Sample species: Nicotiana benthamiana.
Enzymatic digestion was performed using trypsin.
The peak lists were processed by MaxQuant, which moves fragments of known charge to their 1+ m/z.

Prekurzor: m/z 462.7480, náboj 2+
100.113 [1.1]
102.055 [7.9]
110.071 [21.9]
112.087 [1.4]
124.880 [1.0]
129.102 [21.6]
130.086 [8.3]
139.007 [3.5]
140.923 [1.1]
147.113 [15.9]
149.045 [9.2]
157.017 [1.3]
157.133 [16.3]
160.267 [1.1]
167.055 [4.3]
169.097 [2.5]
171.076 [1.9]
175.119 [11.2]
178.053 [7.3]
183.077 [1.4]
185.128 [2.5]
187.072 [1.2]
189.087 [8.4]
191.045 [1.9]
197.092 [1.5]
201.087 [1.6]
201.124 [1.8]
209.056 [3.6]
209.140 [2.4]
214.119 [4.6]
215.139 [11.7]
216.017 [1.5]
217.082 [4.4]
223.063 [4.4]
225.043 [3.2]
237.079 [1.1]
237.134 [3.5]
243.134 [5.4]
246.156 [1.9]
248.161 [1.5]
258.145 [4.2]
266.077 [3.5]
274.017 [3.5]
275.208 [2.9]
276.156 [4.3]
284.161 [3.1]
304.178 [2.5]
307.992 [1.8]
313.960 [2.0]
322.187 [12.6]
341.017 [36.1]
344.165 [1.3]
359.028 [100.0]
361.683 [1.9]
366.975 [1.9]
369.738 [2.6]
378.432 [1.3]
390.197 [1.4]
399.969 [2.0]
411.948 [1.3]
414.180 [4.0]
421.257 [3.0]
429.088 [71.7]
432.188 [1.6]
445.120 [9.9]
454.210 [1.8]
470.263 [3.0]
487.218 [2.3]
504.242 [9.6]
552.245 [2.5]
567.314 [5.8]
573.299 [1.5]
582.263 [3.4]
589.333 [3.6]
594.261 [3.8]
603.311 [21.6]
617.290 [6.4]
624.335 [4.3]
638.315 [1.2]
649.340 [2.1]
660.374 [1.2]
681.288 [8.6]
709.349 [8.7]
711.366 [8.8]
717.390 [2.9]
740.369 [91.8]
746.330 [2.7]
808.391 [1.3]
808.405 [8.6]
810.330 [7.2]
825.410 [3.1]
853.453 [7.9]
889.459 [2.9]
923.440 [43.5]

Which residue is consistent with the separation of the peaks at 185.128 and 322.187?
The residue mass of histidine (H) is 137.059, which matches the gap of 137.059.

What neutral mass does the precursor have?
Subtract 1.00728 from the m/z and multiply the result by 2: 923.481 Da.

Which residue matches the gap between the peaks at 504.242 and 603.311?
The residue mass of valine (V) is 99.068, which matches the gap of 99.069.

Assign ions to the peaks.
147.113 -> y1, 276.156 -> y2, 390.197 -> y3, 504.242 -> y4, 603.311 -> y5, 740.369 -> y6, 853.453 -> y7, 185.128 -> b2, 322.187 -> b3, 421.257 -> b4, 649.340 -> b6, 129.102 -> y1-18, 130.086 -> y1-17, 258.145 -> y2-18, 487.218 -> y4-17, 361.683 -> y6-18(2+), 304.178 -> b3-18, 157.133 -> a2, 102.055 -> E immonium, 110.071 -> H immonium

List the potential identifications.
ALHVNNEK
P(correct): 99%

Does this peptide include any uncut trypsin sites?
Missed cleavages: none.